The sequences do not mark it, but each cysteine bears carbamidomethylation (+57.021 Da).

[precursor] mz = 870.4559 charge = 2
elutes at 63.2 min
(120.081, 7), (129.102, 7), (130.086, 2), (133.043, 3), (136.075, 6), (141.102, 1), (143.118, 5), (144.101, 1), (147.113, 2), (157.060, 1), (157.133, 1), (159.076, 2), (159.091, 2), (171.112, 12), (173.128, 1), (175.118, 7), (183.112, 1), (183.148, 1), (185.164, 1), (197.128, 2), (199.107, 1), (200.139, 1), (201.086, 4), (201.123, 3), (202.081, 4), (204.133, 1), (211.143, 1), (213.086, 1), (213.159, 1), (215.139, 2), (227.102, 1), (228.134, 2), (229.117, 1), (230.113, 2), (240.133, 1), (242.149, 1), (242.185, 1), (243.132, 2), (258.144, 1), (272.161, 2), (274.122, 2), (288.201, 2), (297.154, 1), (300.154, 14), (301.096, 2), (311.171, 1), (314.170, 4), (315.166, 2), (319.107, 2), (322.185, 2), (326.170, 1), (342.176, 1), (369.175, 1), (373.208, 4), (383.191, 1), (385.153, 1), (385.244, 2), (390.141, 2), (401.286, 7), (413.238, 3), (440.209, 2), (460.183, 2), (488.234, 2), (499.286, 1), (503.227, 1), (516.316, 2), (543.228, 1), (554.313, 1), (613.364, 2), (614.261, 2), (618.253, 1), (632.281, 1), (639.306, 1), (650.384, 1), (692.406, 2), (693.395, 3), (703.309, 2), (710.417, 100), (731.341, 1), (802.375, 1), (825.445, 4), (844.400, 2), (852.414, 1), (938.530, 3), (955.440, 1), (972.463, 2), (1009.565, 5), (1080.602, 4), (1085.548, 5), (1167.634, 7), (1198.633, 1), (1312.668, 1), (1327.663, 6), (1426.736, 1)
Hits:
1. VAELCSAALDPPDLLR, probability 0.99
Formula: C75H126N20O25S | Mass error: +2.8 ppm | Share of listed intensity explained: 69% | Cleavages seen: 14 of 15 | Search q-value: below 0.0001 | Protein match: Alpha-soluble NSF attachment protein (SNAP, B7G602) | Organism: Phaeodactylum tricornutum | Precursor neutral mass: 1738.897 Da | Residues whose order the peaks leave open: V1-A2
Fragment assignments: 133.043 is immonium C(cam), 143.118 is a_2, 159.076 is internal SA, 171.112 is b_2, 175.118 is y_1, 201.086 is internal AE, 201.123 is internal LD-CO, 213.086 is internal DP, 215.139 is internal EL-CO, 229.117 is internal LD, 230.113 is internal SAA, 243.132 is internal EL, 272.161 is a_3, 274.122 is internal LC, 288.201 is y_2, 300.154 is b_3, 301.096 is internal CSA-H2O, 314.170 is internal AEL, 319.107 is internal CSA, 326.170 is internal LDP, 385.244 is a_4, 390.141 is internal CSAA, 401.286 is y_3, 413.238 is b_4, 499.286 is y_4-NH3, 516.316 is y_4, 613.364 is y_5, 692.406 is y_6-H2O, 693.395 is y_6-NH3, 710.417 is y_6, 731.341 is b_7, 802.375 is b_8, 825.445 is y_7, 938.530 is y_8, 1009.565 is y_9, 1080.602 is y_10, 1167.634 is y_11, 1327.663 is y_12

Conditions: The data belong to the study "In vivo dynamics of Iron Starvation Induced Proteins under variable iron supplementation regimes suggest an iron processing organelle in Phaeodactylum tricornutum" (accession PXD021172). The analysed material came from Phaeodactylum tricornutum. Conditions of this sample: material: cells. Digestion was done with trypsin. Measured on Q Exactive Plus.